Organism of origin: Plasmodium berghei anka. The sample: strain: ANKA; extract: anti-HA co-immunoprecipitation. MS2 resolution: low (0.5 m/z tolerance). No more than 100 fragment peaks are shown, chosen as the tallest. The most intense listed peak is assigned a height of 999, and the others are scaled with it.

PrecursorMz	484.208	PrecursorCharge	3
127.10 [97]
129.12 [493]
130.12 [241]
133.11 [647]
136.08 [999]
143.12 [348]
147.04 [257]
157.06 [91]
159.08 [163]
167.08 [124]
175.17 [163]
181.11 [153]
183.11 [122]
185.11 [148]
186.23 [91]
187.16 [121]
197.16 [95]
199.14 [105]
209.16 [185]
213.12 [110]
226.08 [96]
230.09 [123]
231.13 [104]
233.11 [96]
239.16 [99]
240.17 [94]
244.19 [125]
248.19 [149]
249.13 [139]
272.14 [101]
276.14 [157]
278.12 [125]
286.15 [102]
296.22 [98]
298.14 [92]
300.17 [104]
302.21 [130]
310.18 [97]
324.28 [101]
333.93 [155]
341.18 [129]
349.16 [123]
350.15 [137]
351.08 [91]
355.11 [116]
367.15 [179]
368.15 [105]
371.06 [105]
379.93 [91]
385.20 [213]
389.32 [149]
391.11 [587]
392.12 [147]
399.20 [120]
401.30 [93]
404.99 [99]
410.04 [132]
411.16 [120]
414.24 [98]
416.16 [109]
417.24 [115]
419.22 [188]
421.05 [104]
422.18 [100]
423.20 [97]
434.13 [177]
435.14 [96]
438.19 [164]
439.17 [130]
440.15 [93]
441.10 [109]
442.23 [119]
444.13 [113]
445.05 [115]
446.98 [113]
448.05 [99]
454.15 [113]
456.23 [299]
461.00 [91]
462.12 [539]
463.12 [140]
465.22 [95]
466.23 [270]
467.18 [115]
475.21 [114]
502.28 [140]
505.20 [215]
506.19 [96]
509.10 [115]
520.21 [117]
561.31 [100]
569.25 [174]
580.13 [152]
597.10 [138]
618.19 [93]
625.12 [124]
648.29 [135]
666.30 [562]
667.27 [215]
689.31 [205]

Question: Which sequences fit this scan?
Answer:
* C[+57.0215]DDAYC[+57.0215]PLAHTK - firm, 99%

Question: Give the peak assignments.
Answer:
  147.04 y1
  248.19 y2
  385.20 y3
  456.23 y4
  569.25 y5
  666.30 y6
  333.93 y6^2
  391.11 b3
  462.12 b4
  625.12 b5
  129.12 y1-H2O
  444.13 b4-H2O
  133.11 a1
  136.08 Imm-Y
  392.12 b3 13C
  463.12 b4 13C
  667.27 y6 13C

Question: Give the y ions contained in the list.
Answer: y1, y2, y3, y4, y5 and y6.